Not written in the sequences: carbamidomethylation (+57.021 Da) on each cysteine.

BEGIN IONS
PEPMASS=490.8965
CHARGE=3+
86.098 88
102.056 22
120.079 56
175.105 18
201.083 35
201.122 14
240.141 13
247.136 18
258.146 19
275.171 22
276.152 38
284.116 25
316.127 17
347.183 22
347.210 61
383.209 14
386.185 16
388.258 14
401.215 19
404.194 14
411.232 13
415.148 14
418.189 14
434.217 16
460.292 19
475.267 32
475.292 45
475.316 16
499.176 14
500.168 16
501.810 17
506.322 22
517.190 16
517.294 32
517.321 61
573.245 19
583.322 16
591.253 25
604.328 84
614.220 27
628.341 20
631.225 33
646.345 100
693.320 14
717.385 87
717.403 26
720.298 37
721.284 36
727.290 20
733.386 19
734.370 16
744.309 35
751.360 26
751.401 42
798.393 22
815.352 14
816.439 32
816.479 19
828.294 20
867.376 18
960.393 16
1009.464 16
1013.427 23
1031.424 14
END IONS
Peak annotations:
| m/z | ion |
|---|---|
| 275.171 | y2+ |
| 388.258 | y3+ |
| 475.292 | y4+ |
| 604.328 | y5+ |
| 751.401 | y6+ |
| 1009.464 | y8+ |
| 591.253 | b5+ |
| 720.298 | b6+ |
| 867.376 | b7+ |
| 258.146 | y2-NH3+ |
| 733.386 | y6-H2O+ |
| 734.370 | y6-NH3+ |
| 573.245 | b5-H2O+ |
| 86.098 | imm. L/I |
| 102.056 | imm. E |
| 120.079 | imm. F |
Interpretation: AGFWEEFESLQK (0.99)
Chemical formula: C69H95N15O21 | Calculated mass: 1469.6827 Da | Error: -10.2 ppm | Explained intensity: 31% | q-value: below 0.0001 | Precursor neutral mass: 1469.668 Da | Order taken from the database: A1-W4, Q11-K12

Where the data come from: Sample source (organism): Homo sapiens. Sample conditions: material: induced pluripotent stem cells; strain: 32R1-P32. Proteolysis: trypsin. What were the spectra measured on? TripleTOF 5600.